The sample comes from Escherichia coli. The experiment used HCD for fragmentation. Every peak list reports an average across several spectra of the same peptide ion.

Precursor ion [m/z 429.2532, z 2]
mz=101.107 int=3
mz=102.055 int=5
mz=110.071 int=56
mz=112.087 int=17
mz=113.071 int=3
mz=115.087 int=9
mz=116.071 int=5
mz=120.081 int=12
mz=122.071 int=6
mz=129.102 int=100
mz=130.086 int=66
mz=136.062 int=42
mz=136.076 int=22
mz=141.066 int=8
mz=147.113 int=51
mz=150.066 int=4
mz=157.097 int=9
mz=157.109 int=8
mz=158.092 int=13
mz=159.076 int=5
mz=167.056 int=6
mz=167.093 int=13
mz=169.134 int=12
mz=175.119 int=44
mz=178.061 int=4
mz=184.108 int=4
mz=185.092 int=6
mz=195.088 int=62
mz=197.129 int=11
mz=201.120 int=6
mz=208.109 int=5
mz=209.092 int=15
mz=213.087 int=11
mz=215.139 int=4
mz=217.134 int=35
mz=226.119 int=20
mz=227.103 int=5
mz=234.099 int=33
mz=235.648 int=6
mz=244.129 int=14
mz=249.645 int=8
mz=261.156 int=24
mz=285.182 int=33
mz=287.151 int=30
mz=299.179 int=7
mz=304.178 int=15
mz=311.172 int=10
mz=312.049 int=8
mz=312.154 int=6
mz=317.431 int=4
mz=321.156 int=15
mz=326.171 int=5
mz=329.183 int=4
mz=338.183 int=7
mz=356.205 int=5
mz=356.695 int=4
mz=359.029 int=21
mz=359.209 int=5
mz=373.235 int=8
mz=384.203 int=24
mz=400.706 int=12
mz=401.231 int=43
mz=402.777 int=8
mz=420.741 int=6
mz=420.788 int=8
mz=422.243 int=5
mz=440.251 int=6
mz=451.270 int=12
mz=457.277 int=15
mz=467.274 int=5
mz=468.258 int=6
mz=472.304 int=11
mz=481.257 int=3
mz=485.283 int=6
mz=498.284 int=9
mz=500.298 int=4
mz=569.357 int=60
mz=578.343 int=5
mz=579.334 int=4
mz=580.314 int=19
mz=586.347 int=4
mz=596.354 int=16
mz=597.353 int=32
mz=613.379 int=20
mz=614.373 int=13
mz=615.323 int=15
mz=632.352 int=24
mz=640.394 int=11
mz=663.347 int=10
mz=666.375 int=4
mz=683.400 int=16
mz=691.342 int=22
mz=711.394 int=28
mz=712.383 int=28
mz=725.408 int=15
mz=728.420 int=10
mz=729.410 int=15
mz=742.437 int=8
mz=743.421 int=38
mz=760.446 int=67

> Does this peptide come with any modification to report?
None to report.

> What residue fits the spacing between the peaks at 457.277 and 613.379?
Difference 156.102, in line with arginine (R) (residue mass 156.101).

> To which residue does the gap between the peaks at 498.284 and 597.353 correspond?
That is a gap of 99.069, so it matches valine (V) (residue mass 99.068).

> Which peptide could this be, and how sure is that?
PFRPVNK (confidence 99%)

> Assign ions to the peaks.
101.107 = imm. K | 112.087 = imm. R-NH3 | 120.081 = imm. F | 129.102 = y1-H2O | 130.086 = y1-NH3 | 147.113 = y1 | 217.134 = a2 | 244.129 = y2-NH3 | 249.645 = b4^2 | 261.156 = y2 | 299.179 = b5^2 | 311.172 = internal PVN | 356.205 = b6^2 | 373.235 = a3 | 384.203 = b3-NH3 | 401.231 = b3 | 420.741 = parent-NH3^2 | 440.251 = y4-NH3 | 457.277 = y4 | 467.274 = internal RPVN | 481.257 = b4-NH3 | 498.284 = b4 | 500.298 = internal FRPV | 569.357 = a5 | 596.354 = y5-NH3 | 597.353 = b5 | 613.379 = y5 | 614.373 = y5+i | 683.400 = a6 | 711.394 = b6 | 743.421 = y6-NH3 | 760.446 = y6

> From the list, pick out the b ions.
b3, b4, b5 and b6.